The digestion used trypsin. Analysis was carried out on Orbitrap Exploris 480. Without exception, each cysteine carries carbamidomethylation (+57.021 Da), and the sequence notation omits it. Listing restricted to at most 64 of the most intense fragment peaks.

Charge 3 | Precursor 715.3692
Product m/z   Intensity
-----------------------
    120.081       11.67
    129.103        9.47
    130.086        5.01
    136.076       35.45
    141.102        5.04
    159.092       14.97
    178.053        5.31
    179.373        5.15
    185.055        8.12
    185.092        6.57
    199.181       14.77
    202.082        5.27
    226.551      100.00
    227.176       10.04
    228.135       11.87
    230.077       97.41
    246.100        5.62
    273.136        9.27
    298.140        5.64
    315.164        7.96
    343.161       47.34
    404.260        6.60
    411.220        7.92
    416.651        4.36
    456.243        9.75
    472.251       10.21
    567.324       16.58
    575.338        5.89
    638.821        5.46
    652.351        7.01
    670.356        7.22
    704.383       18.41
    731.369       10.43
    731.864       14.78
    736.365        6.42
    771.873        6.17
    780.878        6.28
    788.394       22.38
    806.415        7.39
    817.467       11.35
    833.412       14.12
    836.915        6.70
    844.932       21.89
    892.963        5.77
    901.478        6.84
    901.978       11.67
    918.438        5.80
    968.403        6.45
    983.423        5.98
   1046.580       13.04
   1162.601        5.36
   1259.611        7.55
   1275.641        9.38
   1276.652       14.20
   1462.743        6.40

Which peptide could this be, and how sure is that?
DNLILNWNDTQLHYTRK, 0.99

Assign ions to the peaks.
| m/z | ion |
|---|---|
| 129.103 | y1-H2O |
| 130.086 | y1-NH3 |
| 136.076 | immonium Y |
| 159.092 | immonium W |
| 199.181 | internal LI-CO |
| 202.082 | a2 |
| 227.176 | internal LI |
| 228.135 | internal NL |
| 230.077 | b2 |
| 315.164 | a3 |
| 343.161 | b3 |
| 404.260 | y3 |
| 456.243 | b4 |
| 567.324 | y4 |
| 704.383 | y5 |
| 731.369 | y11^2 |
| 731.864 | y11^2 iso1 |
| 780.878 | b13-NH3^2 |
| 788.394 | y12^2 |
| 817.467 | y6 |
| 844.932 | y13^2 |
| 892.963 | y14-NH3^2 |
| 901.478 | y14^2 |
| 901.978 | y14^2 iso1 |
| 1046.580 | y8 |
| 1275.641 | y10 |
| 1276.652 | y10 iso1 |
Likely co-fragmented peptide: VRTDPTYPAGFM(+15.99)DVISVEK, 3+, precursor 714.36. Ions: b4 472.251, y5 575.338, b6 670.356, b7 833.412